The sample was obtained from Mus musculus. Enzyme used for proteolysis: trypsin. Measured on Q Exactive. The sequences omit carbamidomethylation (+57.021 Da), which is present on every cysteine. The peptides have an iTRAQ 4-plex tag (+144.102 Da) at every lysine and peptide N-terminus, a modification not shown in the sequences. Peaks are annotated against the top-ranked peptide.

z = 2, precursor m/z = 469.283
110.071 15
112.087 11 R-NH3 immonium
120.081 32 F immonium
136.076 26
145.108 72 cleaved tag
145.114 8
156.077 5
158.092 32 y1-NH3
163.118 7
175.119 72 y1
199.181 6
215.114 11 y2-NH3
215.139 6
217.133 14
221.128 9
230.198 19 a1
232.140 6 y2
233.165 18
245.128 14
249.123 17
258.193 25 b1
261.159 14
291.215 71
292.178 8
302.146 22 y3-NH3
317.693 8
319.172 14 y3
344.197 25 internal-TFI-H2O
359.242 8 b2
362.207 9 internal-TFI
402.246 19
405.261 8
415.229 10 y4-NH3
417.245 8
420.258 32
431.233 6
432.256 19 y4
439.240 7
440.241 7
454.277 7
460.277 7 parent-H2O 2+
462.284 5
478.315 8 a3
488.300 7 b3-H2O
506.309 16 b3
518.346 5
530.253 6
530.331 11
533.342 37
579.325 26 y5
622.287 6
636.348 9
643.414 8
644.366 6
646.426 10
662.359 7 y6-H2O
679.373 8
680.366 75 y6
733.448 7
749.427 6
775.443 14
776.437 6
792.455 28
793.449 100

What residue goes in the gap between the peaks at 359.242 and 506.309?
Gap 147.067: phenylalanine (F), residue mass 147.068.

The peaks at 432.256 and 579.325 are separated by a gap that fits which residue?
For a gap of 147.069, the match is phenylalanine (F), with residue mass 147.068.

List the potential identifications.
LTFISGR, probability 99%

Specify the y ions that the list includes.
y1, y2, y3, y4, y5 and y6.

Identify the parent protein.
Signal peptidase complex subunit 2 (Spcs2, Q9CYN2), residues 174 to 180.

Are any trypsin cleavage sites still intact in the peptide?
Zero missed sites.